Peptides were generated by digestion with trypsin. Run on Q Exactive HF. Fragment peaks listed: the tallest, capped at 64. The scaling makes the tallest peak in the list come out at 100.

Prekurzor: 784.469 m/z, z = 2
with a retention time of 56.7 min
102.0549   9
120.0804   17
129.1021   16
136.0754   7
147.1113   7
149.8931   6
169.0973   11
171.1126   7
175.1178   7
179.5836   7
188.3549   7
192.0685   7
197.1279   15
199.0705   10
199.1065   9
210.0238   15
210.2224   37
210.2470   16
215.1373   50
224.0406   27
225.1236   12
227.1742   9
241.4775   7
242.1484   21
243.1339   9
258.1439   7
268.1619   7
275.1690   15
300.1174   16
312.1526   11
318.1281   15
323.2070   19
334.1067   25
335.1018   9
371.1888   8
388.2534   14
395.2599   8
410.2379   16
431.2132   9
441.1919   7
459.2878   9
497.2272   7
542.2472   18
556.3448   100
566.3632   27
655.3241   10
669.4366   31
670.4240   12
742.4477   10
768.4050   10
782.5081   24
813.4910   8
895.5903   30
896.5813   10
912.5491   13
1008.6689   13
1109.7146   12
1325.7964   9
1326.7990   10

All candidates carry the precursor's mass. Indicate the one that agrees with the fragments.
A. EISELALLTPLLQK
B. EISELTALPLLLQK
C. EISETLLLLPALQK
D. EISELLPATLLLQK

EISETLLLLPALQK, choice C. Ion types: b and y; matched: 6 for A, 7 for B, 12 for C and 6 for D.

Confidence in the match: firm
Fragment annotation:
y(1) 147.11
y(2) 275.17
y(3) 388.25
y(4) 459.29
y(5) 556.34
y(6) 669.44
y(7) 782.51
y(8) 895.59
y(9) 1008.67
y(10) 1109.71
y(12) 1325.80
b(2) 243.13
y(1)-H2O 129.10
y(2)-NH3 258.14
b(2)-H2O 225.12
b(3)-H2O 312.15
b(4)-H2O 441.19
b(5)-H2O 542.25
b(6)-H2O 655.32
b(7)-H2O 768.41
a(1) 102.05
a(2) 215.14
internal-PA 169.10
internal-LL 227.17
internal-LQ 242.15
internal-SET-H2O 300.12
internal-SET 318.13
internal-LLPA 395.26
internal-PALQ 410.24
internal-ISET 431.21
y(12) isotope 1326.80